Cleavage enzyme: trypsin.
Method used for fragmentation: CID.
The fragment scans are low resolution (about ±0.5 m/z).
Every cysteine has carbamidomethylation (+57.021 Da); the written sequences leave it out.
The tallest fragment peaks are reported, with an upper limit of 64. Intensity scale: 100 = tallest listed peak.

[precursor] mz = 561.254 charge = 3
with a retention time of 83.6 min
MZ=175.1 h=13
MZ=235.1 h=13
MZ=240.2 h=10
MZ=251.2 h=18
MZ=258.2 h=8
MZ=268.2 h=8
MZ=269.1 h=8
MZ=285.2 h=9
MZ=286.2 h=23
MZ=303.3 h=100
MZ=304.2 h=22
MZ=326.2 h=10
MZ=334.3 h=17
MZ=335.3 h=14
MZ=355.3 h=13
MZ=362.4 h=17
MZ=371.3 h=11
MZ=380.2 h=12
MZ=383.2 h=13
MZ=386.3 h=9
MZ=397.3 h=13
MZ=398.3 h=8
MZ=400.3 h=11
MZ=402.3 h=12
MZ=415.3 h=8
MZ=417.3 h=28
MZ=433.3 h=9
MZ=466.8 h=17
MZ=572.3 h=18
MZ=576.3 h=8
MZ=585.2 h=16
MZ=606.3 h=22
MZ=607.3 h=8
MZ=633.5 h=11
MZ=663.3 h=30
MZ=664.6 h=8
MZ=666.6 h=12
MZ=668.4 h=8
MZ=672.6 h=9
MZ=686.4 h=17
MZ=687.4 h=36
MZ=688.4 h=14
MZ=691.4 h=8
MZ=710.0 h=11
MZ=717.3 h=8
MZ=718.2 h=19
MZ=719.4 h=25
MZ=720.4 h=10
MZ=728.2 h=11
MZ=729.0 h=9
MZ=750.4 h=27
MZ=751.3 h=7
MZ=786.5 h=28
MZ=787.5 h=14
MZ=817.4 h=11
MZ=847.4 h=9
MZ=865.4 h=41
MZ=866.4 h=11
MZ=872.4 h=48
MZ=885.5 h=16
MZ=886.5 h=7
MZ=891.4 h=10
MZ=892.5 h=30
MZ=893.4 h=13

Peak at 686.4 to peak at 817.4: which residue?
The spacing of 131.0 matches methionine (M), whose residue mass is 131.0.

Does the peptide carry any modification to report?
No, nothing to report.

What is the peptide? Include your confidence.
GKDGVGATMDSMDLER (0.99)

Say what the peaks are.
175.1 = y1, 400.3 = y3-NH3 or b9-H2O++, 417.3 = y3, 433.3 = y7++, 466.8 = b10++, 585.2 = b7 or y10++, 633.5 = b13++, 663.3 = y5, 686.4 = b8, 691.4 = y13++, 750.4 = y6, 751.3 = y6 iso1, 817.4 = b9, 847.4 = y7-H2O, 865.4 = y7, 866.4 = y7 iso1

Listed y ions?
y1, y3, y5, y6, y7 and y13.

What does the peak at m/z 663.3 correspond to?
m/z 663.3: y5, the last 5 residues (MDLER), charge 1+.